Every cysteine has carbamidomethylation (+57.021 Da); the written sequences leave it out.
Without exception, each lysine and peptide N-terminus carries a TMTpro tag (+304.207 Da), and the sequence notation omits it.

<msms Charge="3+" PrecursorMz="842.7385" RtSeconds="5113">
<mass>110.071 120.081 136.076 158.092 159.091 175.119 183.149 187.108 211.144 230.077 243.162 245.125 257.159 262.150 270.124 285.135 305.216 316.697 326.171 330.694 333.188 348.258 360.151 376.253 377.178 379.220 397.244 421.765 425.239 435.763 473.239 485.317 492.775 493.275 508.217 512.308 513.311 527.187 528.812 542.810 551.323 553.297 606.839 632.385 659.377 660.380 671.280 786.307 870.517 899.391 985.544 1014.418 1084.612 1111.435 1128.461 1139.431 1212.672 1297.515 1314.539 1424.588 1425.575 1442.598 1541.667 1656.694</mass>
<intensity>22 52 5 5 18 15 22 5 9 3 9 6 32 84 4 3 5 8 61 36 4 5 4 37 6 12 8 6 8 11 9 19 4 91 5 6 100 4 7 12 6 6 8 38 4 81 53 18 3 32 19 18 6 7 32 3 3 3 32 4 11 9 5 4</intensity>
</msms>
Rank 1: AHFPLDVQWNDLDYMDSR (0.99)
Modified residues: only the fixed ones
Formula: C107[13C]7H165N27[15N]2O34S
Calculated monoisotopic mass: 2525.1970 Da
Matched intensity: 93%
Bonds covered: 17 of 17
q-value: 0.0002
Source protein: Lysosomal alpha-glucosidase (GAA, P10253)
Organism: Homo sapiens
Observed mass: 2525.194 Da
Order not shown by the fragments: none
Matched peaks: 175.119 (y1), 262.150 (y2), 377.178 (y3), 508.217 (y4), 671.280 (y5), 786.307 (y6), 899.391 (y7), 1014.418 (y8), 1128.461 (y9), 1314.539 (y10), 1442.598 (y11), 1541.667 (y12), 1656.694 (y13), 376.253 (b1), 513.311 (b2), 257.159 (b2(2+)), 660.380 (b3), 330.694 (b3(2+)), 379.220 (b4(2+)), 870.517 (b5), 435.763 (b5(2+)), 985.544 (b6), 493.275 (b6(2+)), 1084.612 (b7), 542.810 (b7(2+)), 1212.672 (b8), 606.839 (b8(2+)), 158.092 (y1-NH3), 245.125 (y2-NH3), 360.151 (y3-NH3), 1111.435 (y9-NH3), 1297.515 (y10-NH3), 1424.588 (y11-H2O), 1425.575 (y11-NH3), 348.258 (a1), 485.317 (a2), 632.385 (a3), 183.149 (PL-CO internal), 211.144 (PL internal), 230.077 (ND internal), 285.135 (HF internal), 326.171 (PLD internal), 425.239 (PLDV internal), 473.239 (FPLD internal), 553.297 (PLDVQ internal), 110.071 (imm(H)), 120.081 (imm(F)), 136.076 (imm(Y)), 159.091 (imm(W)), 305.216 (cleaved tag)

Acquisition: organism=Homo sapiens. Experimental condition: material: cells. The protein sample was treated with trypsin for digestion. For these spectra the fragmentation method was HCD.